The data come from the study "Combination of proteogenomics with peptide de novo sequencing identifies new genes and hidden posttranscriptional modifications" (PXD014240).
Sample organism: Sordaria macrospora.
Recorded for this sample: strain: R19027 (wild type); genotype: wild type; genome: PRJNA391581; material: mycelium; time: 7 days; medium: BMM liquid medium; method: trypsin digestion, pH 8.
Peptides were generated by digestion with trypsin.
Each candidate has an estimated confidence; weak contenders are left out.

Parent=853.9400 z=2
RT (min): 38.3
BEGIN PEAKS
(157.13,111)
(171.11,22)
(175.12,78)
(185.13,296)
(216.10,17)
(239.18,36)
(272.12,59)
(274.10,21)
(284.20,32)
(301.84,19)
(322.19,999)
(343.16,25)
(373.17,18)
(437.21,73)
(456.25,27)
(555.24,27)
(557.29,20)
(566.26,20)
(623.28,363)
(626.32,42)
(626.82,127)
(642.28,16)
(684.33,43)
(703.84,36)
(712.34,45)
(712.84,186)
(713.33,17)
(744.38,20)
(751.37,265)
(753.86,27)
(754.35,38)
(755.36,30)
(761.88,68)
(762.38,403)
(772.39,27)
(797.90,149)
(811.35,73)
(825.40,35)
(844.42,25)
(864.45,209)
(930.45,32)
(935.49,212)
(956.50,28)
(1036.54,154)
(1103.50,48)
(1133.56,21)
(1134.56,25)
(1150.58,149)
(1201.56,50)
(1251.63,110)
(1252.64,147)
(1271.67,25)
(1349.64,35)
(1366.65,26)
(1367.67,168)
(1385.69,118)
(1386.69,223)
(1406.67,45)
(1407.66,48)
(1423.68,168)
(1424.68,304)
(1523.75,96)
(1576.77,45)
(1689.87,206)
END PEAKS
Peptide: LAVGDTNTALKGEDFR, secure, 99%
PTMs: none
Monoisotopic mass: 1705.8635 Da
Bonds covered: 13 of 15
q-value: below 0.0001
Species: Sordaria macrospora
Peak labels: 157.13 a(2), 171.11 int(AV), 175.12 y(1), 185.13 b(2), 216.10 int(TN), 272.12 int(VGD), 274.10 int(GDT), 284.20 b(3), 322.19 y(2), 343.16 int(AVGD), 373.17 int(VGDT), 437.21 y(3), 456.25 b(5), 557.29 b(6), 566.26 y(4), 623.28 y(5), 626.32 y(11) 2+, 712.34 y(13) 2+, 751.37 y(6), 761.88 y(14) 2+, 772.39 b(8), 864.45 y(7), 935.49 y(8), 956.50 b(10), 1036.54 y(9), 1133.56 y(10)-NH3, 1134.56 y(10)-NH3 isotope, 1150.58 y(10), 1251.63 y(11), 1252.64 y(11) isotope, 1349.64 y(12)-NH3, 1385.69 b(14), 1423.68 y(13), 1576.77 y(15)-NH3